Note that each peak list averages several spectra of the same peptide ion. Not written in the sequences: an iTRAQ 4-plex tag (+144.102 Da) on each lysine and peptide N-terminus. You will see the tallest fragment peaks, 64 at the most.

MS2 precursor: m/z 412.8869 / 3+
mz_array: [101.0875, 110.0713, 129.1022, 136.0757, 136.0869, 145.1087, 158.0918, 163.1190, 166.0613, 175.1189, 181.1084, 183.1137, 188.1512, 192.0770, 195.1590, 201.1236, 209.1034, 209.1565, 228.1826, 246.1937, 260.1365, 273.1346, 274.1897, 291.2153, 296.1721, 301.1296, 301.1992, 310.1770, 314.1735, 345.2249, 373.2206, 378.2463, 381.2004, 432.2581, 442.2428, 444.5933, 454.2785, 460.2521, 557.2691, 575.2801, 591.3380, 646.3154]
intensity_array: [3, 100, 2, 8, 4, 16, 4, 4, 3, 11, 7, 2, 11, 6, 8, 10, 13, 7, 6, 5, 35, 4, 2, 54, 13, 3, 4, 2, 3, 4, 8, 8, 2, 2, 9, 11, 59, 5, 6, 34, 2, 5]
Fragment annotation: 291.2153: y1 | 454.2785: y2 | 591.3380: y3 | 296.1721: y3(2+) | 260.1365: b1 | 373.2206: b2 | 460.2521: b3 | 575.2801: b4 | 646.3154: b5 | 274.1897: y1-NH3 | 442.2428: b3-H2O | 557.2691: b4-H2O | 345.2249: a2 | 432.2581: a3 | 181.1084: int AH-CO | 183.1137: int IS-H2O | 201.1236: int IS | 209.1034: int AH | 273.1346: int HY-CO | 301.1296: int HY | 110.0713: Imm-H | 136.0757: Imm-Y | 145.1087: whole tag
Hits: {"DISDAHYK": "high, 99%"}
PTMs: only the fixed ones
Chemical formula: C49[13C]6H85N13[15N]2O17
Theoretical neutral mass: 1235.6390 Da
Backbone bonds with an ion: 7 of 7
Protein match: Glutamine synthetase, chloroplastic/mitochondrial (GLN2, Q43127)
Residues: 228-235
Protein's organism: Arabidopsis thaliana

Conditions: Sample from Arabidopsis thaliana. Fragmentation type: HCD.